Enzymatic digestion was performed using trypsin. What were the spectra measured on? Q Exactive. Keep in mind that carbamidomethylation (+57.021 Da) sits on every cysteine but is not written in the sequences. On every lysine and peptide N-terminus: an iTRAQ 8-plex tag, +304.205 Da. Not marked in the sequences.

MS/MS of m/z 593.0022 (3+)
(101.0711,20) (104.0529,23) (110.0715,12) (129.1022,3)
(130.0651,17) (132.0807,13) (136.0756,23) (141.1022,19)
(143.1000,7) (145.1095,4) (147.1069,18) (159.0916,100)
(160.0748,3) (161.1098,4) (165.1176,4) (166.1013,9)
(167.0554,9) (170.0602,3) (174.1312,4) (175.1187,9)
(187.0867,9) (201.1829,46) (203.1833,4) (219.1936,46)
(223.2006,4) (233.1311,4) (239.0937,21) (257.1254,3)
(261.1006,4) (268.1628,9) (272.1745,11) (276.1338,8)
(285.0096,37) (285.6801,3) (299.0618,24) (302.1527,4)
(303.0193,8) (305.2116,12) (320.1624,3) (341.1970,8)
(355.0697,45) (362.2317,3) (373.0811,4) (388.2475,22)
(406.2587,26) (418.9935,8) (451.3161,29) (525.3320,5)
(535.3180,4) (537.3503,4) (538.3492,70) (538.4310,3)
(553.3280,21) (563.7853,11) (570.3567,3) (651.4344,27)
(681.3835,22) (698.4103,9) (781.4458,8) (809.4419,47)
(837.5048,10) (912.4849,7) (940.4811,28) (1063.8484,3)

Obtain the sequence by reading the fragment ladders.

Precursor (3+) at m/z 593.0022: neutral mass 1775.985 Da.

Start at 19.018 (water plus a proton) and follow the y series from the C-terminus:
y1 451.3161: +432.2983 = K(+304.21)
y2 538.3492: +87.0331 = S
y3 651.4344: +113.0852 = L/I
y4 837.5048: +186.0704 = W
Last y -> MH+ (whole peptide): 939.49 = an unresolved gap

b ions read from the N-terminal end; the starting point is a proton (1.007):
b1 406.2587: +405.2514 = T with the terminal +304.21
b2 553.3280: +147.0693 = F
b3 681.3835: +128.0555 = Q
b4 809.4419: +128.0584 = Q
b5 940.4811: +131.0392 = M

TFQQMWISK matches; calculated mass 1775.985 Da. These steps cannot tell L from I.

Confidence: 99%
Explained peaks: Imm-W at 159.0916, y2 at 538.3492, b4 at 809.4419, y1 at 451.3161, b5 at 940.4811, y3 at 651.4344, b1 at 406.2587, Imm-M at 104.0529, b3 at 681.3835, b2 at 553.3280, Imm-Q at 101.0711, intact tag at 305.2116, y4 at 837.5048, a4 at 781.4458, int FQ at 276.1338, a5 at 912.4849, a2 at 525.3320, b2-H2O at 535.3180, int QQ at 257.1254